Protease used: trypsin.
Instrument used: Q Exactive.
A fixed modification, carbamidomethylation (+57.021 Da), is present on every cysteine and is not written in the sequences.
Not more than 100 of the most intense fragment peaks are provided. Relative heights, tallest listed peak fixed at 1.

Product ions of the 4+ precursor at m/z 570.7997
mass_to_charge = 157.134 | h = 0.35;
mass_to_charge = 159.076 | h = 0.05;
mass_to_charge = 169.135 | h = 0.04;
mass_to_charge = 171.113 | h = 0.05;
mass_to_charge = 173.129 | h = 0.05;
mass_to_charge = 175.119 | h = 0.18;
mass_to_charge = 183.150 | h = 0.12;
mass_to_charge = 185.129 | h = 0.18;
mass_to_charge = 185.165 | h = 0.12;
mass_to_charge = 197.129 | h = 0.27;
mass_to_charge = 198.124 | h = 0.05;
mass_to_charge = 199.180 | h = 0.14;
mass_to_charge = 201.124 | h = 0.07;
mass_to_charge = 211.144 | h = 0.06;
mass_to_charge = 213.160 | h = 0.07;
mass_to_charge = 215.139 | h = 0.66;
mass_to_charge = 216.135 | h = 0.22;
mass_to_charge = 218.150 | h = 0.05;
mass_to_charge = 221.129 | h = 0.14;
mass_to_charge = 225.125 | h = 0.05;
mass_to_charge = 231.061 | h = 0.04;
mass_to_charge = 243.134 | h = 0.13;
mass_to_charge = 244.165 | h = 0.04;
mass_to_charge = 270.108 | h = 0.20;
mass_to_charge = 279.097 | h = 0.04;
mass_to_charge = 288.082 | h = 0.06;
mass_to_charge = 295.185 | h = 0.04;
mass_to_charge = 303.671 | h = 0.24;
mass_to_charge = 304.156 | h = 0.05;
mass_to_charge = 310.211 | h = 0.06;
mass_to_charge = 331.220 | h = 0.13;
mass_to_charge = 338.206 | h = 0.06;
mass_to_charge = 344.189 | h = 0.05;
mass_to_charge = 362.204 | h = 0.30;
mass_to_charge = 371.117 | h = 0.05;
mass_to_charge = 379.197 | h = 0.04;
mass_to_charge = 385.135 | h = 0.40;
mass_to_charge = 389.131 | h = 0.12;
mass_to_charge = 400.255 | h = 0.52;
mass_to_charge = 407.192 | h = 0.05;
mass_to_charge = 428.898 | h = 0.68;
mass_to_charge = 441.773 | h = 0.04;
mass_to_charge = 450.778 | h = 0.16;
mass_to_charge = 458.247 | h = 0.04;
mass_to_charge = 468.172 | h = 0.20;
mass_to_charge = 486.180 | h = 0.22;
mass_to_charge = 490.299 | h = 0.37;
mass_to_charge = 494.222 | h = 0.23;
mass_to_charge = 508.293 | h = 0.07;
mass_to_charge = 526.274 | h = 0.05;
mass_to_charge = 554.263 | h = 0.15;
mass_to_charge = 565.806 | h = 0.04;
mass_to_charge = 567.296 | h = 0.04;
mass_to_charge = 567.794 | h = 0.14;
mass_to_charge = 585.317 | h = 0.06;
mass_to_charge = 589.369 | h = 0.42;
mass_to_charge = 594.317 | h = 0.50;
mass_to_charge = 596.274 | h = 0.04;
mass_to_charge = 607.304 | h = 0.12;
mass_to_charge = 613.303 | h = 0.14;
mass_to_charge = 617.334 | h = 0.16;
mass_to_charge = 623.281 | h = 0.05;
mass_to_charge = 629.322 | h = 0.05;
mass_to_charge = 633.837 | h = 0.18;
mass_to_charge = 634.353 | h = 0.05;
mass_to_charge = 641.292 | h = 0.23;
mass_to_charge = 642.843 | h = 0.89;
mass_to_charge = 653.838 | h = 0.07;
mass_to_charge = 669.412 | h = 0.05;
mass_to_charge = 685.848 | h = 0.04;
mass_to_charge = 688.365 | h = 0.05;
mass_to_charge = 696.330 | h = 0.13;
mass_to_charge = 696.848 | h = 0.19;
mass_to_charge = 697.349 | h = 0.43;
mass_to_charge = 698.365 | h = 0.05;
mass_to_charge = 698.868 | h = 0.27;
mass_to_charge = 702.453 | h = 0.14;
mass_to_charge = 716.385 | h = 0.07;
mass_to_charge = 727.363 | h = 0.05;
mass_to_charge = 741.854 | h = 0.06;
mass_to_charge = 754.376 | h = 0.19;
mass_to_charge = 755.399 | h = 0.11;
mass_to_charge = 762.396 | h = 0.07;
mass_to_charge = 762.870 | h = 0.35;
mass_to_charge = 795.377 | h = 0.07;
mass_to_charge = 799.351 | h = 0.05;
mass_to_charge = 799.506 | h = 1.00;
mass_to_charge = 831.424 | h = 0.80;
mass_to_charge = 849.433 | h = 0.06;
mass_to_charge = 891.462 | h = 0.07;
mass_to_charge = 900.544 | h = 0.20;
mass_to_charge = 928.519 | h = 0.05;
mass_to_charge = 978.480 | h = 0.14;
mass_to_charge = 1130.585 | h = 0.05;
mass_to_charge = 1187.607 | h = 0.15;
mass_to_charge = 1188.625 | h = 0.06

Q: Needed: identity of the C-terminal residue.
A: The residue is lysine (K).

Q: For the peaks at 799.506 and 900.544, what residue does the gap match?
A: The residue mass of threonine (T) is 101.048, which matches the gap of 101.038.

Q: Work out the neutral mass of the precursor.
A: From (m/z − 1.00728) × 4 we get 2279.170 Da.

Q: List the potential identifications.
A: ELLSKYDFPGDDTPIVKGSAK (secure)

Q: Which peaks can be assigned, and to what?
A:
m/z 159.076: SA internal
m/z 183.150: PI-CO internal
m/z 185.165: IV-CO internal
m/z 197.129: y6 3+
m/z 198.124: SK-H2O internal
m/z 201.124: y2-NH3
m/z 211.144: PI internal
m/z 213.160: IV internal
m/z 215.139: a2
m/z 216.135: SK internal
m/z 218.150: y2
m/z 225.125: b2-H2O
m/z 231.061: DD internal
m/z 243.134: b2
m/z 270.108: PGD internal
m/z 279.097: YD internal
m/z 288.082: GDD internal
m/z 295.185: y6 2+
m/z 310.211: PIV internal
m/z 338.206: b3-H2O
m/z 344.189: y4-H2O
m/z 362.204: y4
m/z 379.197: SKY internal
m/z 385.135: PGDD internal
m/z 389.131: GDDT internal
m/z 400.255: y8 2+
m/z 407.192: KYD internal
m/z 428.898: y13 3+
m/z 441.773: y9-H2O 2+
m/z 450.778: y9 2+
m/z 486.180: PGDDT internal
m/z 490.299: y5
m/z 494.222: SKYD internal
m/z 508.293: y10 2+
m/z 554.263: KYDF internal
m/z 565.806: y11 2+
m/z 585.317: y12-H2O 2+
m/z 589.369: y6
m/z 594.317: y12 2+
m/z 633.837: y13-H2O 2+
m/z 642.843: y13 2+
m/z 702.453: y7
m/z 716.385: y14 2+
m/z 799.506: y8
m/z 831.424: b7-H2O
m/z 849.433: b7
m/z 900.544: y9
m/z 978.480: b8-H2O

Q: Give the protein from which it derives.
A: Elongation factor Tu (tuf, P33167, Burkholderia cepacia), residues 156 to 176; it is shared, with other genes numbering 1.

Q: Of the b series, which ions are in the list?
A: b2 and b7.